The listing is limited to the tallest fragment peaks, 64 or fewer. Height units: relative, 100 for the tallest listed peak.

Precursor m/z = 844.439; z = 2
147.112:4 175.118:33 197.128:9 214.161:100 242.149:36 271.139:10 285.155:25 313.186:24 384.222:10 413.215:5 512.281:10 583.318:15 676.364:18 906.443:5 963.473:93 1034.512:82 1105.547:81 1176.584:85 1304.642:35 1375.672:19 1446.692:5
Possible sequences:
  AAVAAQAAAGTEGTLTER (firm, 99%)
Modifications: none; Calculated monoisotopic mass: 1686.8537 Da; Observed mass: 1686.863 Da; Residues whose order the peaks leave open: A1-V3, T11-E12, G13-E17
Matched peaks:
175.118 y1
676.364 y6
906.443 y8
963.473 y9
1034.512 y10
1105.547 y11
1176.584 y12
1304.642 y13
1375.672 y14
242.149 b3
313.186 b4
384.222 b5
512.281 b6
583.318 b7
271.139 internal AAQ

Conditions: Sample conditions: organism: Homo sapiens (ancient); material: dental calculus; extract: demineralized, SP3 protein extraction. Proteins were subjected to digestion with trypsin. Instrument of acquisition: Q Exactive.